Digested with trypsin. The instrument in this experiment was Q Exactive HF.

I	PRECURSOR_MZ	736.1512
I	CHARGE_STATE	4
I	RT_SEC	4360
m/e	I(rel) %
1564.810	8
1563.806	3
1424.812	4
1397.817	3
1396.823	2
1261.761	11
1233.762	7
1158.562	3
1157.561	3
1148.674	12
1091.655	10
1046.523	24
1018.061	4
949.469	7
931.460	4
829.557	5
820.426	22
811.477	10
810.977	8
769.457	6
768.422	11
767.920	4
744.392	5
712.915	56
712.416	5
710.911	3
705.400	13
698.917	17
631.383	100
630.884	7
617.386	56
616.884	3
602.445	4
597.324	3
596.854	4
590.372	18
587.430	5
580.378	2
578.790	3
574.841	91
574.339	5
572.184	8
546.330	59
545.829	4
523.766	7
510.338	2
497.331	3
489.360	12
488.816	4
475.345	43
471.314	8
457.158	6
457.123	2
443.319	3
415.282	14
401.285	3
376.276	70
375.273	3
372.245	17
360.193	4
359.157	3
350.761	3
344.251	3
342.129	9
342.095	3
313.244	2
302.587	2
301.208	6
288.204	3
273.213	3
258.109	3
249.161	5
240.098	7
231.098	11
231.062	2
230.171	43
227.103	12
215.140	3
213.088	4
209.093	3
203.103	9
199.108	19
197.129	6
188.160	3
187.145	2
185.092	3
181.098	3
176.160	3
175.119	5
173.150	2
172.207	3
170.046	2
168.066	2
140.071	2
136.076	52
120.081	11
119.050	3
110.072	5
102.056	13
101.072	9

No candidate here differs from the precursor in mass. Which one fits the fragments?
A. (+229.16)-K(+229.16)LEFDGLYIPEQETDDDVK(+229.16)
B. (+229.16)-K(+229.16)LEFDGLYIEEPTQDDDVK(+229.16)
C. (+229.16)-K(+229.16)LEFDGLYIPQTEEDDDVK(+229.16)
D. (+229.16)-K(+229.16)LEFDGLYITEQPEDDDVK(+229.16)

Result: D, (+229.16)-K(+229.16)LEFDGLYITEQPEDDDVK(+229.16).

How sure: confident
Peak annotations: 631.383 (b7^2), 574.841 (b6^2), 376.276 (y1), 546.330 (b5^2), 712.915 (b8^2), 136.076 (imm. Y), 475.345 (y2), 230.171 (whole tag), 1046.523 (y7), 820.426 (y5), 199.108 (internal PE-CO), 590.372 (y3), 415.282 (b3^2), 102.056 (imm. E), 705.400 (y4), 1148.674 (b6), 227.103 (internal PE), 120.081 (imm. F), 1261.761 (b7), 231.098 (internal TE), 811.477 (b10-H2O^2+i), 1091.655 (b5), 203.103 (internal TE-CO), 342.129 (internal PED), 101.072 (imm. Q), 572.184 (internal PEDDD), 810.977 (b10-H2O^2), 949.469 (y6), 1233.762 (a7), 523.766 (y7^2), 240.098 (internal EQ-H2O), 769.457 (b9^2), 457.158 (internal PEDD), 197.129 (internal IT-H2O), 829.557 (b3), 587.430 (b1), 1424.812 (b8), 488.816 (b4^2), 213.088 (internal TE-H2O), 931.460 (y6-H2O), 1158.562 (y8-NH3+i), 209.093 (internal PE-H2O), 578.790 (y8-H2O^2), 215.140 (internal IT), 258.109 (internal EQ), 359.157 (internal TEQ), 350.761 (b2^2), 1157.561 (y8-NH3), 231.062 (internal DD), 187.145 (internal IT-CO), 1396.823 (a8)